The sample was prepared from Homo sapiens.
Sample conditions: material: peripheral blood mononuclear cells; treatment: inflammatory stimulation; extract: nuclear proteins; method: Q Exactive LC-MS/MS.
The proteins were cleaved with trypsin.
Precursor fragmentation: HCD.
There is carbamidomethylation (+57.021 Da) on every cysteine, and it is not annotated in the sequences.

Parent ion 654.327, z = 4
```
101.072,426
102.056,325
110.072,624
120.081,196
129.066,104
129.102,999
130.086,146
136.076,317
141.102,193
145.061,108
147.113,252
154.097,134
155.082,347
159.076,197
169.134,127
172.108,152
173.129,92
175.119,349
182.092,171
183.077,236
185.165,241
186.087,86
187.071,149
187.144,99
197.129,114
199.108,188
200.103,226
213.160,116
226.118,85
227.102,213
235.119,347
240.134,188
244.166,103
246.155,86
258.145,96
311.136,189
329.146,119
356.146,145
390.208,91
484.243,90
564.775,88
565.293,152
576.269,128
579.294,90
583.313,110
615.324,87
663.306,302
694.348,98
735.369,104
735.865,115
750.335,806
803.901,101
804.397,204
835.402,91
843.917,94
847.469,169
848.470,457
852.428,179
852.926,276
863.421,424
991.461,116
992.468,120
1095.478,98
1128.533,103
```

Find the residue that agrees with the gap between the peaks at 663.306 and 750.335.
The gap amounts to 87.029; the matching residue is serine (S) at residue mass 87.032.

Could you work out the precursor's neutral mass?
From (m/z − 1.00728) × 4 we get 2613.279 Da.

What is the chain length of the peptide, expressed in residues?
Its length is 23 residues.

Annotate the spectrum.
m/z 175.119: y1
m/z 390.208: y3
m/z 576.269: y5
m/z 663.306: y6
m/z 750.335: y7
m/z 863.421: y8
m/z 1128.533: y10
m/z 564.775: y10^2
m/z 735.369: y13^2
m/z 803.901: y14^2
m/z 852.428: y15^2
m/z 200.103: b2
m/z 329.146: b3
m/z 843.917: y15-17^2
m/z 182.092: b2-18
m/z 183.077: b2-17
m/z 311.136: b3-18
m/z 101.072: a1
m/z 172.108: a2
m/z 356.146: EPE internal
m/z 484.243: PEEK internal
m/z 102.056: imm(E)
m/z 110.072: imm(H)
m/z 735.865: y13^2+i
m/z 852.926: y15^2+i

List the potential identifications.
QAEPEEKVPHLIDHQISSGENTR
Estimated probability: 99%

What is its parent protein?
SR-related and CTD-associated factor 8 (SCAF8, Q9UPN6), residues 763 to 785.